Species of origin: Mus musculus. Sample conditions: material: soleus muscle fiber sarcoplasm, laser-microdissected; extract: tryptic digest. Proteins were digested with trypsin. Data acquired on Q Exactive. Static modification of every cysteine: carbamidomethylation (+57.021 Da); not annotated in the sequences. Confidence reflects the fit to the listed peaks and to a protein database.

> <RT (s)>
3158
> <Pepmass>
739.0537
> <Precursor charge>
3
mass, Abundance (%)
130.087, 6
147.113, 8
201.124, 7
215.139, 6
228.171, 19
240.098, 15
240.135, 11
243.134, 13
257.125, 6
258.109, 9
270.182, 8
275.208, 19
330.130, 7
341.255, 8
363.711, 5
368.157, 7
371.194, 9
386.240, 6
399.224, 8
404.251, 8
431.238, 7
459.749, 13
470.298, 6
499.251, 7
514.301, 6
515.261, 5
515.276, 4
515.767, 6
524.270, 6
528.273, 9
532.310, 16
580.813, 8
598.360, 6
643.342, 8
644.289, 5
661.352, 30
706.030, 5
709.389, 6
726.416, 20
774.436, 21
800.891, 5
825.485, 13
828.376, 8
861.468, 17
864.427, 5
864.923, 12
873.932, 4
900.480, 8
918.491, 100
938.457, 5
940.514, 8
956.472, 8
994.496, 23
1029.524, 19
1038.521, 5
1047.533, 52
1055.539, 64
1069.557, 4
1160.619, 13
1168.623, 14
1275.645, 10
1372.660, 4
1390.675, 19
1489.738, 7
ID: VKLEQQVDDLEGSLEQEKK
How sure: near certain, 99%
Calculated mass: 2214.1380 Da; Matched intensity: 91%; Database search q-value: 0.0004; Residues the ladder does not order: none
Marked peaks: y1-NH3 130.087, y1 147.113, internal SL 201.124, internal LE-CO 215.139, b2 228.171, internal EQ-H2O 240.098, internal LE 243.134, internal QQ 257.125, internal EQ 258.109, y2 275.208, internal VDD 330.130, b3 341.255, b6++ 363.711, internal LEQ 371.194, y3-H2O 386.240, y3 404.251, y7++ 431.238, y8++ 459.749, b4 470.298, internal LEQQ 499.251, y4-H2O 514.301, y9-H2O++ 515.261, y9-H2O++ isotope 515.767, y9++ 524.270, b9++ 528.273, y4 532.310, y10++ 580.813, b5 598.360, y5-H2O 643.342, y5 661.352, y18+++ 706.030, b6-NH3 709.389, b6 726.416, y6 774.436, y14-NH3++ 800.891, b7 825.485, y7 861.468, y15-H2O++ 864.427, y15-NH3++ 864.923, y8-H2O 900.480, y8 918.491, b8 940.514, y17++ 994.496, y9-H2O 1029.524, b9-NH3 1038.521, y9 1047.533, b9 1055.539, y10 1160.619, b10 1168.623, y11 1275.645, y12-H2O 1372.660, y12 1390.675, y13 1489.738